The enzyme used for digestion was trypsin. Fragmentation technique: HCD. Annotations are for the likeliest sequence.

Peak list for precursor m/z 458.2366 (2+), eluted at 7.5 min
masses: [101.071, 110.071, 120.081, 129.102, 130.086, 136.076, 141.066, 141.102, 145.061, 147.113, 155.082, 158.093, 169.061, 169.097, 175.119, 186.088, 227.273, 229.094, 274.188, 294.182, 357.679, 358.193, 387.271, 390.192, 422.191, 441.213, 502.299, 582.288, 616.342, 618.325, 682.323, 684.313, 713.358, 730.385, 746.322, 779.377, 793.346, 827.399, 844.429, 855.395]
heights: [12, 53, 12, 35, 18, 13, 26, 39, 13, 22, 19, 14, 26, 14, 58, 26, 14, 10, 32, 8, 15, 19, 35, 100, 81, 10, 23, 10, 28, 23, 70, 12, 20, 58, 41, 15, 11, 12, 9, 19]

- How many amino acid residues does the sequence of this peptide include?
  8 amino acid residues.

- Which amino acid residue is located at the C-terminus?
  Residue: arginine (R).

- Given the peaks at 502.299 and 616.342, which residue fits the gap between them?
  Subtraction gives 114.043, which matches the residue mass of asparagine (N) (114.043).

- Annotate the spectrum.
  175.119 = y1+ +R | 274.188 = y2+ +V | 387.271 = y3+ +L | 502.299 = y4+ +D | 616.342 = y5+ +N | 730.385 = y6+ +N | 844.429 = y7+ +N | 186.088 = b2+ +AN | 713.358 = y6-NH3+ | 827.399 = y7-NH3+ | 169.061 = b2-NH3+ | 158.093 = a2+

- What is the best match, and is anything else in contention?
  ANNNDLVR
Confidence in the match: firm, 99%

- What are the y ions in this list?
  y1, y2, y3, y4, y5, y6 and y7.

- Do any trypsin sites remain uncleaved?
  No site was missed.

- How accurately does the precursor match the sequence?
  Error in ppm: +1.8 (calculated m/z 458.2358).

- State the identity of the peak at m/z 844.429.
  The peak at m/z 844.429 is y7+: the last 7 residues (NNNDLVR), charge 1+.